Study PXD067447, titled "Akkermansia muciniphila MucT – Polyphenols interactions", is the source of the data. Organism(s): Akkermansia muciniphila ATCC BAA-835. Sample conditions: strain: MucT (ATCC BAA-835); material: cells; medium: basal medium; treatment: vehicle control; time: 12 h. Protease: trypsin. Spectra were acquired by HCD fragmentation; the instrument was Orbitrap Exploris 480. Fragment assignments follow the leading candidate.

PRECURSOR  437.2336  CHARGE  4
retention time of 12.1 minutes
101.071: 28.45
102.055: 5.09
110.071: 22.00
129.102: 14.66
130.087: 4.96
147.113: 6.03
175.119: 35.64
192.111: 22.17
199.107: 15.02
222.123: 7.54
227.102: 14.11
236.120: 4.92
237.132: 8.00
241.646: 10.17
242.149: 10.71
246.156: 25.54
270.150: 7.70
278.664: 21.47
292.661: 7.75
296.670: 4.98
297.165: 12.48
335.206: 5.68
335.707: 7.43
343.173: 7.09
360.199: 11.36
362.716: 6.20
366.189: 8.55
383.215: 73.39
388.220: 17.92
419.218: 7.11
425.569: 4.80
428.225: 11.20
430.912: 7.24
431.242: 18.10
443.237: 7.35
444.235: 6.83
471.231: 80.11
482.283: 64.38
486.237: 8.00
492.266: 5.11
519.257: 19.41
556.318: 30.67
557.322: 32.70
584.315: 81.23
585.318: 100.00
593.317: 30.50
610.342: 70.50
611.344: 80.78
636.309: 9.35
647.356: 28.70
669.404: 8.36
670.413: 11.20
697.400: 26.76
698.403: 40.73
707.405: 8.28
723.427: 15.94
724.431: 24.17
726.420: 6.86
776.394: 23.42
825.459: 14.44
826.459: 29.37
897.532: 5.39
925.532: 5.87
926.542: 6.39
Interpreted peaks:
| m/z | ion |
|---|---|
| 175.119 | y1 +R |
| 246.156 | y2 +A |
| 519.257 | y5 +SGE |
| 431.242 | y8^2 +KLT |
| 101.071 | a1 |
| 102.055 | immonium E |
Call: QQREETLKLTSGEAR
ID confidence: fairly confident
Modified residues: none
Elemental formula: C71H124N24O27
Error: -0.8 ppm
Explained intensity: 10%
Cleavages seen: 4 of 14
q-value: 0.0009
Protein: ATP:guanido phosphotransferase (Amuc_0058, B2ULB5)
Protein's organism: Akkermansia muciniphila
Further peaks fit a co-eluting peptide: GREQILQVHAR (3+), giving b3 343.173, y3 383.215, b4 471.231, y4 482.283, b5 584.315, y5 610.342, b6 697.400, y6 723.427, b7 825.459